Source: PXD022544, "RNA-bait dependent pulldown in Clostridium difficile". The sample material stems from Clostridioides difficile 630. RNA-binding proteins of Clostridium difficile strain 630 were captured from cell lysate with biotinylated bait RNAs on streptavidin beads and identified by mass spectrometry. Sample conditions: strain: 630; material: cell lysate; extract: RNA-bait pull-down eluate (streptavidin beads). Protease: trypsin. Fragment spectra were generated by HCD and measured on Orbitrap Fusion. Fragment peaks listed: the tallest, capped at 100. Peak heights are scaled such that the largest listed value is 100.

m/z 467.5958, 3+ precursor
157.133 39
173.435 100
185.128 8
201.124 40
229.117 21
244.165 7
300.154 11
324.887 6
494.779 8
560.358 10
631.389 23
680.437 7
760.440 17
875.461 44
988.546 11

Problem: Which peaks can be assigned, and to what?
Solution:
y5 560.358
y6 631.389
y7 760.440
y8 875.461
y9 988.546
y9++ 494.779
b2 185.128
b3 300.154
a2 157.133
int(ID-CO) 201.124
int(ID) 229.117

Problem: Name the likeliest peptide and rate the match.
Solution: AIDLIDEAASKVR
Match confidence: very high

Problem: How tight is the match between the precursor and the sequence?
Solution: Error in ppm: -1.1 (calculated m/z 467.5963).